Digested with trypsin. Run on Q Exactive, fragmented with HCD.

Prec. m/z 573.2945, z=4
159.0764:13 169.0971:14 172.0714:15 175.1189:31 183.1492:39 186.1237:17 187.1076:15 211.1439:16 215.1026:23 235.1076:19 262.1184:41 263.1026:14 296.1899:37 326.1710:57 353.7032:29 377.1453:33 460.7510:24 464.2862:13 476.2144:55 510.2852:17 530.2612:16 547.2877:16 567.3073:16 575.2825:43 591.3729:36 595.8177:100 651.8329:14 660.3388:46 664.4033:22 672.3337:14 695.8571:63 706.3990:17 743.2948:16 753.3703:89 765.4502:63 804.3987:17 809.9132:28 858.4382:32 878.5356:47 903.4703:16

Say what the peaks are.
{"y1 +R": 175.1189, "y4 +FRI": 591.3729, "y4(2+)": 296.1899, "y5 +D": 706.3990, "y5(2+)": 353.7032, "y7(2+) +VD": 460.7510, "y8(2+) +V": 510.2852, "y9(2+) +N": 567.3073, "y10(2+) +G": 595.8177, "y11(2+) +E": 660.3388, "y12(2+) +A": 695.8571, "y13(2+) +D": 753.3703, "y14(2+) +L": 809.9132, "y15(2+) +P": 858.4382, "b2 +VD": 215.1026, "b4 +FN": 476.2144, "b5 +V": 575.2825, "b6 +P": 672.3337, "y6-NH3": 804.3987, "y7-NH3": 903.4703, "a2": 187.1076, "a5": 547.2877, "GN internal": 172.0714, "PL-CO internal": 183.1492, "PL internal": 211.1439, "DF-CO internal": 235.1076, "FN internal": 262.1184, "DF internal": 263.1026, "PLD internal": 326.1710, "DFN internal": 377.1453}

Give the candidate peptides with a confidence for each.
  VDFNVPLDAEGNVVDDFRIR - high, 99%
Likely interfering peptide: GAEDNGQAVITSLFAVK (3+), giving y4 464.2862, y6 664.4033, b8 743.2948, y7 765.4502, y8 878.5356